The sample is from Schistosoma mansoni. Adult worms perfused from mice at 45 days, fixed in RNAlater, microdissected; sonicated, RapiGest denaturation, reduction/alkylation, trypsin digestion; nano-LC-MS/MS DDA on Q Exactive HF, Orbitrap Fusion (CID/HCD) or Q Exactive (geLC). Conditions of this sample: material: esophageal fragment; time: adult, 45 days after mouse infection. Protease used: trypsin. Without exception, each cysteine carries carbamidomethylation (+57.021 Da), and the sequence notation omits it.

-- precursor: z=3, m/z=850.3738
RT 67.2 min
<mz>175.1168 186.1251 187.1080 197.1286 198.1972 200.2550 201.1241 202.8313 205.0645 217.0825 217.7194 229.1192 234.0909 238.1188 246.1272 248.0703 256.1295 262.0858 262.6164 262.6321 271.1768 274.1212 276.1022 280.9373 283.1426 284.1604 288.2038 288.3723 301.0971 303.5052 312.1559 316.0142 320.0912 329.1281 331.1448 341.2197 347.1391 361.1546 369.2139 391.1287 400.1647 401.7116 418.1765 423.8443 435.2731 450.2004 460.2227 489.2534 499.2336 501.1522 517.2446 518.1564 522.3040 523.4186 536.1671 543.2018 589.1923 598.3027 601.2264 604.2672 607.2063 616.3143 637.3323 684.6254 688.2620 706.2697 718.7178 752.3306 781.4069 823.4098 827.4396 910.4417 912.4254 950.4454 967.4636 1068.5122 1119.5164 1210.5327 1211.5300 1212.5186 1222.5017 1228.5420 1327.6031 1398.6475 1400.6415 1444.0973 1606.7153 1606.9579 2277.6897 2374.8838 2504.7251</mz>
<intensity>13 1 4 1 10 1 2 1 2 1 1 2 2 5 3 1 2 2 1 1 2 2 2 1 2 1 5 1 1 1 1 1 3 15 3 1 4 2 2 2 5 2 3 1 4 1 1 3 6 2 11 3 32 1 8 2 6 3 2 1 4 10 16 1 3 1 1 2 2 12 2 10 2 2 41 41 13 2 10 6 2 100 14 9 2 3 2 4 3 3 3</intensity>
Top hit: VSCLGVSEDGM(ox)AVCTGSWDSFLR - 0.99
Molecular formula: C106H165N29O38S3; Bonds covered: 17 of 22; Residues whose order the peaks leave open: V1-S2, S7-M11
Ions assigned: y10 = 1228.5420; y9 = 1068.5122; y8 = 967.4636; y4 = 522.3040; y5 = 637.3323; b3-H2O = 329.1281; y11 = 1327.6031; y1 = 175.1168; y6 = 823.4098; b5 = 517.2446; y7 = 910.4417; b6 = 616.3143; y12 = 1398.6475; b5-H2O = 499.2336; y2 = 288.2038; b3 = 347.1391; y3 = 435.2731; b2 = 187.1080; b6-H2O = 598.3027; DGM(ox) internal = 320.0912; CLG internal = 331.1448; SCLG internal = 418.1765; CL-CO internal = 246.1272; DGM(ox)A internal = 391.1287; y10-H2O = 1210.5327; b12 = 1222.5017; GM(ox) internal = 205.0645; CT-CO internal = 234.0909; y8-NH3 = 950.4454; CT internal = 262.0858; GM(ox)A internal = 276.1022; SCL internal = 361.1546; CL internal = 274.1212; y2-NH3 = 271.1768; b4 = 460.2227; SE internal = 217.0825; SC internal = 248.0703